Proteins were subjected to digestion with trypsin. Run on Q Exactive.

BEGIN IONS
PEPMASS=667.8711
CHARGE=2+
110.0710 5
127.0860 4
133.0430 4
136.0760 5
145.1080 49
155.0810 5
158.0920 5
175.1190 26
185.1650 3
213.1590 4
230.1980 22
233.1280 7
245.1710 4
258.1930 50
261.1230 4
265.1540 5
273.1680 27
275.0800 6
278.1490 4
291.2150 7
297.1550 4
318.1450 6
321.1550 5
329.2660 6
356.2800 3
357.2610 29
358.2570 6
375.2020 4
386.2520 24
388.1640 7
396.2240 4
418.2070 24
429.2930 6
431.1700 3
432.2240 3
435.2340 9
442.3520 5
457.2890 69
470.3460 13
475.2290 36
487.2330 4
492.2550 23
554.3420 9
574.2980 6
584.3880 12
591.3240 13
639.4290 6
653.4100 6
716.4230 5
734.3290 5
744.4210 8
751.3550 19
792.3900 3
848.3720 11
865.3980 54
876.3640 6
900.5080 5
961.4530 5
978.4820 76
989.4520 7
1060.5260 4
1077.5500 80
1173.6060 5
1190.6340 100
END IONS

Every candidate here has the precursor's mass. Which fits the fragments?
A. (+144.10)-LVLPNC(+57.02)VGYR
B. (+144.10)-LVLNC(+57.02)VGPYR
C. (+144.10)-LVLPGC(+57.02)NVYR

Result: B, (+144.10)-LVLNC(+57.02)VGPYR. The b and y ion matches total 7 for A, 14 for B and 7 for C.

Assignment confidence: 99%
Annotation: internal-GP-CO = 127.0860; immonium C(cam) = 133.0430; immonium Y = 136.0760; whole tag = 145.1080; internal-GP = 155.0810; y(1)-NH3 = 158.0920; y(1) = 175.1190; internal-VL-CO = 185.1650; internal-VL = 213.1590; a(1) = 230.1980; internal-PY-CO = 233.1280; b(1) = 258.1930; internal-PY = 261.1230; internal-NC(+57.02) = 275.0800; internal-GPY = 318.1450; y(2)-NH3 = 321.1550; a(2) = 329.2660; b(2) = 357.2610; internal-LNC(+57.02) = 388.1640; y(3)-NH3 = 418.2070; internal-NC(+57.02)VG = 431.1700; y(3) = 435.2340; a(3) = 442.3520; b(3) = 470.3460; y(4)-NH3 = 475.2290; internal-VLNC(+57.02) = 487.2330; y(4) = 492.2550; y(5)-NH3 = 574.2980; b(4) = 584.3880; y(5) = 591.3240; a(5) = 716.4230; y(6)-NH3 = 734.3290; b(5) = 744.4210; y(6) = 751.3550; y(7)-NH3 = 848.3720; y(7) = 865.3980; b(7) = 900.5080; y(8)-NH3 = 961.4530; y(8) = 978.4820; y(9)-NH3 = 1060.5260; y(9) = 1077.5500